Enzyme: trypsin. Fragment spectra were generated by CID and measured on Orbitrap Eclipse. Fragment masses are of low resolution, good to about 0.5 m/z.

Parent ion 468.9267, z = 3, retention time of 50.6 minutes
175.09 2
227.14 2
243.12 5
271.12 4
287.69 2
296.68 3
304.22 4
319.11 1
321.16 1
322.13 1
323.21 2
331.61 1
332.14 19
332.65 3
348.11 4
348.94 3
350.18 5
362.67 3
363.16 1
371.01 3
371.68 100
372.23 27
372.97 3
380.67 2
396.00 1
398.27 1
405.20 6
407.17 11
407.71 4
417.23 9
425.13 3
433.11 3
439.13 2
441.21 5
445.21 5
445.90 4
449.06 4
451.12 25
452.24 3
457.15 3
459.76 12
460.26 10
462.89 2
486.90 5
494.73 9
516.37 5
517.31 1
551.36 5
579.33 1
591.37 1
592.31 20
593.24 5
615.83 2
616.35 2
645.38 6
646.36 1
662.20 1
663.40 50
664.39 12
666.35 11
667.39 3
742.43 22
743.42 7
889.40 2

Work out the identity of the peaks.
304.22 y2, 332.14 b4^2, 371.68 y6^2, 407.17 y7^2, 417.23 y3, 494.73 b7^2, 516.37 y4, 517.31 y4 isotope, 551.36 b8^2, 592.31 b3, 593.24 b3 isotope, 663.40 b4, 664.39 b4 isotope, 742.43 y6, 743.42 y6 isotope

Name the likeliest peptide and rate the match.
[TMTpro]-GTEAPEVIER
Confidence: almost certain

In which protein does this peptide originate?
Guanylate kinase (gmk, A0A291Q3D7), residues 150 to 159.

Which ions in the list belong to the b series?
b3, b4, b7 and b8.